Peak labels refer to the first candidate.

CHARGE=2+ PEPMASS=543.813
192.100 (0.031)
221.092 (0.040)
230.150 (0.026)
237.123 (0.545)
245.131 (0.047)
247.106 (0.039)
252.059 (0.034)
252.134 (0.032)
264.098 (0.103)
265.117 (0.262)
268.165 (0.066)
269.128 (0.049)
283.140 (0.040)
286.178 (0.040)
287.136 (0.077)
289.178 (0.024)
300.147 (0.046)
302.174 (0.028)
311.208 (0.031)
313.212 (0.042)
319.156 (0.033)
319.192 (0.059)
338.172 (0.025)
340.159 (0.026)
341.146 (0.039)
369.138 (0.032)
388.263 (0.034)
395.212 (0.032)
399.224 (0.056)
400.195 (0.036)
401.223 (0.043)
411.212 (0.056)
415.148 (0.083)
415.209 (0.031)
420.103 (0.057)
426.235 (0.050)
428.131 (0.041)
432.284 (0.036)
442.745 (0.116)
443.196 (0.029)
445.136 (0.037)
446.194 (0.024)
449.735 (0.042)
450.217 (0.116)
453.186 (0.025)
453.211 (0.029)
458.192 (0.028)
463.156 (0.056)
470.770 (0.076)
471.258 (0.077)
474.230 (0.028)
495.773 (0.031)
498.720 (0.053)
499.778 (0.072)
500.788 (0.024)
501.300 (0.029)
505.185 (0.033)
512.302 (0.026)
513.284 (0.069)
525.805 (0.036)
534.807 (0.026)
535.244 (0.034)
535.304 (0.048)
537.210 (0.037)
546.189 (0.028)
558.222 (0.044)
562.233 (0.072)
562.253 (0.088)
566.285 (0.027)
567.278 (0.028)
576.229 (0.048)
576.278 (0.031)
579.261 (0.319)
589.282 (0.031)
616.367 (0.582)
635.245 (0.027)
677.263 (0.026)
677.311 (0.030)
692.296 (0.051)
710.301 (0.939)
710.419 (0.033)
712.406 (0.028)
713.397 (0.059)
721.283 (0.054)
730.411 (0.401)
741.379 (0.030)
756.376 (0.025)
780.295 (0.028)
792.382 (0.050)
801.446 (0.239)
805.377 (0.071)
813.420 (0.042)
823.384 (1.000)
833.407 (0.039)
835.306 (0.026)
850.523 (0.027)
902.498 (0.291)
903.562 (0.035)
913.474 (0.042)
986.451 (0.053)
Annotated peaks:
319.192  y3
432.284  y4
616.367  y6
730.411  y7
801.446  y8
401.223  y8 2+
902.498  y9
286.178  b3
471.258  b5
302.174  y3-NH3
501.300  y5-H2O
712.406  y7-H2O
713.397  y7-NH3
442.745  y9-H2O 2+
499.778  y10-NH3 2+
268.165  b3-H2O
534.807  p-H2O 2+
535.304  p-NH3 2+
283.140  ANP internal
287.136  TAN internal
399.224  PSLT internal
Best hit: ALTANPSLTAK, 99%
PTMs: none
Elemental formula: C47H83N13O16
Monoisotopic mass: 1085.6081 Da
Intensity explained: 28%
Bonds covered: 6 of 10
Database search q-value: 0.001
Precursor neutral mass: 1085.611 Da
Residues the ladder does not order: A1-L2, P6-S7, T9-K11

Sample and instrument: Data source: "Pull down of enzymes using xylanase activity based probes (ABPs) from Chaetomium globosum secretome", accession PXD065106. Sample from Chaetomium globosum. The sample: material: secretome; medium: Mandels medium with 10 g/L arabinoxylan; extract: streptavidin bead pull-down, tryptic digest. Protease for the digest: trypsin. Note that the instrument was timsTOF HT.